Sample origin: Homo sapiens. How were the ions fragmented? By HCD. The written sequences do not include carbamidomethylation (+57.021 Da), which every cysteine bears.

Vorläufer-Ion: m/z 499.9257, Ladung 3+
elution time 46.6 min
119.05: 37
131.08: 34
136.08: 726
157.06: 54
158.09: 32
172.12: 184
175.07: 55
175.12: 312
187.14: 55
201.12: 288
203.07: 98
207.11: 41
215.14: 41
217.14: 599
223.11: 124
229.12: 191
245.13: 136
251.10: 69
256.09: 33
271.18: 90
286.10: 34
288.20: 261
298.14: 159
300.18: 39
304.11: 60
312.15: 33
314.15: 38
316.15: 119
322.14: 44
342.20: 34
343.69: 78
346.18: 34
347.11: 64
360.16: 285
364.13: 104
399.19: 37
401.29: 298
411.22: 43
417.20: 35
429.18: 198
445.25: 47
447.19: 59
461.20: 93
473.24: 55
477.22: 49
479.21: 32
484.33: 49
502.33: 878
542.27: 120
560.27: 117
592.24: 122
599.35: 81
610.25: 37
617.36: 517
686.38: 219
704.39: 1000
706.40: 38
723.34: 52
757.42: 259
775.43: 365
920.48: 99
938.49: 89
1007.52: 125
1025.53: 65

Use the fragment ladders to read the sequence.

The precursor ion (m/z 499.9257, charge 3+) has a neutral mass of 1496.755 Da.

y series, C-terminal residue first, counted from water plus a proton (19.018):
y1 175.12: +156.10 = R
y2 288.20: +113.08 = L/I
y3 401.29: +113.09 = L/I
y4 502.33: +101.04 = T
y5 617.36: +115.03 = D
y6 704.39: +87.03 = S
y7 775.43: +71.04 = A
y8 938.49: +163.06 = Y
y9 1025.53: +87.04 = S
Subtract the last y ion from the whole peptide (MH+): 472.23 = a gap, not read here

Reading the b ions from the N-terminus, with a proton (1.007) as the start:
b2 245.13: +244.12 = a gap consistent with F + P, or L/I + M
b3 360.16: +115.03 = D
b4 473.24: +113.08 = L/I
b5 560.27: +87.03 = S
b6 723.34: +163.07 = Y

From these steps alone: {244.12}DLSYASDTLLR. Read L as L or I.

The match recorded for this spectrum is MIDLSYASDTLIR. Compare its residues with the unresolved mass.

244.12 Da is MI, whose residues add up to 244.125.
The whole peptide comes to 1496.754 Da, against 1496.755 measured.

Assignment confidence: high, 99%
Peak assignments:
ion	m/z
Imm-Y	136.08
y1-NH3+	158.09
internal SD-CO	175.07
y1+	175.12
internal TL-CO	187.14
internal LS	201.12
internal SD	203.07
internal TL	215.14
a2+	217.14
internal SY-CO	223.11
internal ID	229.12
b2+	245.13
internal SY	251.10
y2-NH3+	271.18
y2+	288.20
internal DLS-H2O	298.14
y5-H2O++	300.18
internal DLS	316.15
internal SYA	322.14
internal IDL	342.20
y6-H2O++	343.69
b3+	360.16
y3+	401.29
internal SDTL	417.20
a4+	445.25
b4+	473.24
internal DLSY	479.21
y4-H2O+	484.33
y4+	502.33
b5-H2O+	542.27
b5+	560.27
y5-H2O+	599.35
y5+	617.36
y6-H2O+	686.38
y6+	704.39
b6+	723.34
y7-H2O+	757.42
y7+	775.43
y8-H2O+	920.48
y8+	938.49
y9-H2O+	1007.52
y9+	1025.53